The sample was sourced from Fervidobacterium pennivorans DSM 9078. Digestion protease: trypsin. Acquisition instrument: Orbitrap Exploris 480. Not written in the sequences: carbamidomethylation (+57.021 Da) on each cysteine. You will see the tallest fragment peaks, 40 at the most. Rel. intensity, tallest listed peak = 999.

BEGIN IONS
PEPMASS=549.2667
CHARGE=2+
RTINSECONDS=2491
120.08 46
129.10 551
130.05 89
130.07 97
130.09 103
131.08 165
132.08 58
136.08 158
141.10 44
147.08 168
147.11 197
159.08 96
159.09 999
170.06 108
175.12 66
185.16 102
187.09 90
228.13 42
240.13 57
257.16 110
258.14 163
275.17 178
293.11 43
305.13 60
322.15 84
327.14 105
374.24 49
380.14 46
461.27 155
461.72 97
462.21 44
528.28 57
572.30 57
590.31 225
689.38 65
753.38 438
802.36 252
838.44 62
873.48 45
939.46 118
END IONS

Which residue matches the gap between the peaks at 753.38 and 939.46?
Observed difference: 186.08. Matching residue: tryptophan (W). Residue mass: 186.08.

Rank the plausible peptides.
  GTWYESVQK (confidence 99%)

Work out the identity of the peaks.
mz,ion
129.10,y(1)-H2O
130.09,y(1)-NH3
131.08,a(2)
136.08,Imm-Y
147.11,y(1)
159.08,b(2)
159.09,Imm-W
228.13,int(VQ)
257.16,y(2)-H2O
258.14,y(2)-NH3
275.17,y(2)
293.11,int(YE)
327.14,b(3)-H2O
374.24,y(3)
380.14,int(YES)
461.27,y(4)
461.72,y(7)-NH3++
572.30,y(5)-H2O
590.31,y(5)
753.38,y(6)
939.46,y(7)